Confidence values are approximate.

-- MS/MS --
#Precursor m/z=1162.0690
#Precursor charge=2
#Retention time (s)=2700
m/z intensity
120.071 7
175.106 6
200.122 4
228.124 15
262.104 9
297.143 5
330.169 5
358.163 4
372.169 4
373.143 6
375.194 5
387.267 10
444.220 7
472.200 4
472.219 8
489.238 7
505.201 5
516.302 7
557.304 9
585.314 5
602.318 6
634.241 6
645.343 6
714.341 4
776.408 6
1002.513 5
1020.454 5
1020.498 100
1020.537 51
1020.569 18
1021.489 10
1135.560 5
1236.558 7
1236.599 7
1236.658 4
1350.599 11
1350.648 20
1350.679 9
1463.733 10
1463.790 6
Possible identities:
#1 AGVFNIEELNTDPFMEELVR (confidence 90%)
Monoisotopic mass: 2322.1202 Da; Precursor mass error: +1.4 ppm; Share of listed intensity explained: 34%; Bond coverage: 9 of 19; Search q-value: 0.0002; Neutral mass: 2322.123 Da; Residues the ladder does not order: A1-N5, P13-F14, M15-E17, L18-R20
Ion assignments: 1020.537 = y8, 1350.648 = y11, 1463.733 = y12, 387.267 = y3, 472.219 = b5-NH3, 1236.599 = y10, 489.238 = b5, 602.318 = b6, 776.408 = y6, 1002.513 = y8-H2O, 585.314 = b6-NH3, 1135.560 = y9, 714.341 = b7-NH3

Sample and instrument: Recorded for this sample: organism: Helicobacter pylori. Enzymatic digestion was performed using trypsin.